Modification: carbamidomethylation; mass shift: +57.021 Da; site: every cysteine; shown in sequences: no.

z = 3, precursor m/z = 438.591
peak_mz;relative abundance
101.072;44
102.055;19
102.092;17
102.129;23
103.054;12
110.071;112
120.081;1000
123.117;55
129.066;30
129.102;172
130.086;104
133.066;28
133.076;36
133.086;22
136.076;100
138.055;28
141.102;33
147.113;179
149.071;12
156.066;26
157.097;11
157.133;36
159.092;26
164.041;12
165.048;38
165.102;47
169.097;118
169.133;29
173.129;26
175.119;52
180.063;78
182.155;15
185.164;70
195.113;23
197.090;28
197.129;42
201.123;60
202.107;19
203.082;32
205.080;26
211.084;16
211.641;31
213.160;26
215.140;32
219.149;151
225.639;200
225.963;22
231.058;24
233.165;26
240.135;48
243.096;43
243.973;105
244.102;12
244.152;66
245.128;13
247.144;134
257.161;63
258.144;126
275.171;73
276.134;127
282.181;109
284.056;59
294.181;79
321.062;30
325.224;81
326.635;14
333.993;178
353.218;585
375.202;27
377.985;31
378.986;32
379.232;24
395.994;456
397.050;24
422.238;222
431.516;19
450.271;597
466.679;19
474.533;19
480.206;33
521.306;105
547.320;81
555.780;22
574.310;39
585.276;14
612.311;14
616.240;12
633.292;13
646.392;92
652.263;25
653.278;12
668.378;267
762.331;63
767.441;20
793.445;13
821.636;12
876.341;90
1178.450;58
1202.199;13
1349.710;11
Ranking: {"PAIAPPVFVFQK": "99%"}
Elemental formula: C66H100N14O14
Theoretical neutral mass: 1312.7543 Da
Matched intensity: 60%
Bond coverage: 10 of 11
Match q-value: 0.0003
From protein: Ran-binding protein 3 (ranbp3b, Q6PCR4)
Position in protein: 10-21
Organism: Danio rerio
Measured neutral mass: 1312.751 Da
Residues the ladder does not order: P1-A2
What each peak is: imm(Q) at 101.07, imm(F) at 120.08, y1-H2O at 129.10, y1-NH3 at 130.09, a2 at 141.10, y1 at 147.11, b2 at 169.10, int PV-CO at 169.13, int PP at 195.11, int PV at 197.13, int VF-CO at 219.15, int VF at 247.14, y2-H2O at 257.16, y2-NH3 at 258.14, y2 at 275.17, int FQ at 276.13, b3 at 282.18, int PPV at 294.18, a4 at 325.22, b4 at 353.22, int VFQ at 375.20, int IAPP at 379.23, y3 at 422.24, b5 at 450.27, y4 at 521.31, b6 at 547.32, b7 at 646.39, y5 at 668.38, y6 at 767.44

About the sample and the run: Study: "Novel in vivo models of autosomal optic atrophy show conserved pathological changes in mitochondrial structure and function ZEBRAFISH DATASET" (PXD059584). Biological source: Danio rerio. Conditions of this sample: material: larval heads. Cleavage enzyme: trypsin. The data come from Q Exactive. Processing: isotope clusters collapsed and converted to charge 1; other peaks left as measured.